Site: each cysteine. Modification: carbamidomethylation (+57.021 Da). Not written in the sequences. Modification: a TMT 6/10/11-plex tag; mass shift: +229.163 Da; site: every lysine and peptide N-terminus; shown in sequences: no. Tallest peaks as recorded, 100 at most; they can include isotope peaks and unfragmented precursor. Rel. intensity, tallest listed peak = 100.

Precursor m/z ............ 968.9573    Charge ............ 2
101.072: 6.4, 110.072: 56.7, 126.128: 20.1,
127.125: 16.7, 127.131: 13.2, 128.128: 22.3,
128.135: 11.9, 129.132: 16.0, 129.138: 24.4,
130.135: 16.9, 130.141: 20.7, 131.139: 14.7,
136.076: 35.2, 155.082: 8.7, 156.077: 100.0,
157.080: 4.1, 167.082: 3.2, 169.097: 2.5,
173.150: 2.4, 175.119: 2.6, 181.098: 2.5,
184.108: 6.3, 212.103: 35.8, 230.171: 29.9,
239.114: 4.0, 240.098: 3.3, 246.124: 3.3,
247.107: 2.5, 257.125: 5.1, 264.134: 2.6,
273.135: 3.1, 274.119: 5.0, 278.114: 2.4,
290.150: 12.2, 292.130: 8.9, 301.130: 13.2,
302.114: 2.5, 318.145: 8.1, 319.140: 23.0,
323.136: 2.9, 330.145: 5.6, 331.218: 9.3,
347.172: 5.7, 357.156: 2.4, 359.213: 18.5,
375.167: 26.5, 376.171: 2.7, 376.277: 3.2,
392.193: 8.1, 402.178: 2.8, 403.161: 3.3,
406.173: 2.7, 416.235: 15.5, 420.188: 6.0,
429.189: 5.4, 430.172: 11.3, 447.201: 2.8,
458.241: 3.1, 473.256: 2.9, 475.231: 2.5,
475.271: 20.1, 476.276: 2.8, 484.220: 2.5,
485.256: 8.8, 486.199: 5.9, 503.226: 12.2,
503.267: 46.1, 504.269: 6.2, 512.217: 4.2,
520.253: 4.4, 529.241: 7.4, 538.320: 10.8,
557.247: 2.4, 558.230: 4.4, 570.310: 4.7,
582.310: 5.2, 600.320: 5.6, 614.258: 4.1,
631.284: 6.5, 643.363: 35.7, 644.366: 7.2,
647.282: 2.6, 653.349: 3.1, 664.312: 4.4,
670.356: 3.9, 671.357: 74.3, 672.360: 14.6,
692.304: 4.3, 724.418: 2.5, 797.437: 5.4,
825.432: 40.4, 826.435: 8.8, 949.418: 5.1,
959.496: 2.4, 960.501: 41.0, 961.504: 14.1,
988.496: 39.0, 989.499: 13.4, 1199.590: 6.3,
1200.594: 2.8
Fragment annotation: 156.077 is y1, 319.140 is y2, 447.201 is y3, 949.418 is y7, 359.213 is b1, 416.235 is b2, 503.267 is b3, 600.320 is b4, 671.357 is b5, 825.432 is b7, 988.496 is b8, 1199.590 is b10, 301.130 is y2-18, 429.189 is y3-18, 430.172 is y3-17, 557.247 is y4-18, 558.230 is y4-17, 485.256 is b3-18, 582.310 is b4-18, 653.349 is b5-18, 331.218 is a1, 475.271 is a3, 643.363 is a5, 797.437 is a7, 960.501 is a8, 155.082 is internal PG, 169.097 is internal PA, 184.108 is internal PN-28, 212.103 is internal PN, 257.125 is internal QQ, 264.134 is internal YQ-28, 278.114 is internal NY, 292.130 is internal YQ, 318.145 is internal PGY, 375.167 is internal YPN, 406.173 is internal NYQ, 420.188 is internal YQQ, 503.226 is internal PNYQ, 529.241 is internal PGYPN, 631.284 is internal PNYQQ, 692.304 is internal PGYPNY, 101.072 is imm(Q), 110.072 is imm(H), 136.076 is imm(Y), 230.171 is whole tag, 126.128 is reporter ion, 127.125 is reporter ion, 127.131 is reporter ion, 128.128 is reporter ion, 128.135 is reporter ion, 129.132 is reporter ion, 129.138 is reporter ion, 130.135 is reporter ion, 130.141 is reporter ion, 131.139 is reporter ion, 157.080 is y1 M+1, 376.171 is internal YPN M+1, 476.276 is a3 M+1, 504.269 is b3 M+1, 644.366 is a5 M+1, 672.360 is b5 M+1, 826.435 is b7 M+1, 961.504 is a8 M+1, 989.499 is b8 M+1, 1200.594 is b10 M+1
Peptide call: EGSPAPGYPNYQQYH - secure, 99%
Mods: only the fixed ones | Formula: C85[13C]4H122N21[15N]O27 | Precursor mass error: +2.4 ppm | Share of listed intensity explained: 88% | Backbone bonds with an ion: 11 of 14 | Source protein: Mitochondrial import inner membrane translocase subunit Tim17-B (Timm17b, Q9Z0V7) | Measured neutral mass: 1935.900 Da

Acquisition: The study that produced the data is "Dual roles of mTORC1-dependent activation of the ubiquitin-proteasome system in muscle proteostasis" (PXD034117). Source species: Mus musculus. Conditions of this sample: material: skeletal muscle. The proteins were cleaved with trypsin. Data acquired on Q Exactive HF.